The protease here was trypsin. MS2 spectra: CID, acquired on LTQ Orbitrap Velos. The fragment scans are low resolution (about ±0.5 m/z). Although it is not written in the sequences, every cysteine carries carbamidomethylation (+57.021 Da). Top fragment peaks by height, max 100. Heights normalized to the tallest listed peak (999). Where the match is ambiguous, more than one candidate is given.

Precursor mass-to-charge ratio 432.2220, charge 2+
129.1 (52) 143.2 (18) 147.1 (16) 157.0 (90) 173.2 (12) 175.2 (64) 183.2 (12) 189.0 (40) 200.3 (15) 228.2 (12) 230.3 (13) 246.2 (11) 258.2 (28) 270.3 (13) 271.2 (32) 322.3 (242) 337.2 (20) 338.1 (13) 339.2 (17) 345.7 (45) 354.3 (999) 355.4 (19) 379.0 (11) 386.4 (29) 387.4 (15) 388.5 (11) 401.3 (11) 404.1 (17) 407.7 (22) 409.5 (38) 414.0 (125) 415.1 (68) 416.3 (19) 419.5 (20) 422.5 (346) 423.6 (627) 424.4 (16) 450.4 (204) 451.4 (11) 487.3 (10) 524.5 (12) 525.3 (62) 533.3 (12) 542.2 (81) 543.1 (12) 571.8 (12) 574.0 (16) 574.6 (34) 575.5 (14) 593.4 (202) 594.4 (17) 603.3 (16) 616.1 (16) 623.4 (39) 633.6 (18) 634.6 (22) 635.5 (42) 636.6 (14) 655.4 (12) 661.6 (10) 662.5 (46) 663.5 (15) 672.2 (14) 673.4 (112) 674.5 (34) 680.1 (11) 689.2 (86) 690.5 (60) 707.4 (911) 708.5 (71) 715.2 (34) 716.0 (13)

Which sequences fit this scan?
GVNE(+14.02)QFR, probability 90%

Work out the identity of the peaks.
y1+ (175.2), y2+ (322.3), y3+ (450.4), y4+ (593.4), y5+ (707.4), y5++ (354.3), b2+ (157.0), b3+ (271.2), b4+ (414.0), b5+ (542.2), b6+ (689.2), y5-NH3+ (690.5), b5-NH3+ (525.3), a2+ (129.1), precursor-H2O++ (423.6), y3+ isotope (451.4), b5+ isotope (543.1), y4+ isotope (594.4), y5+ isotope (708.5)

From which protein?
NADP-dependent oxidoreductase domain-containing protein (BN1708_012014, A0A0G4L5W6), residues 467 to 473; it is shared, with other genes numbering 4.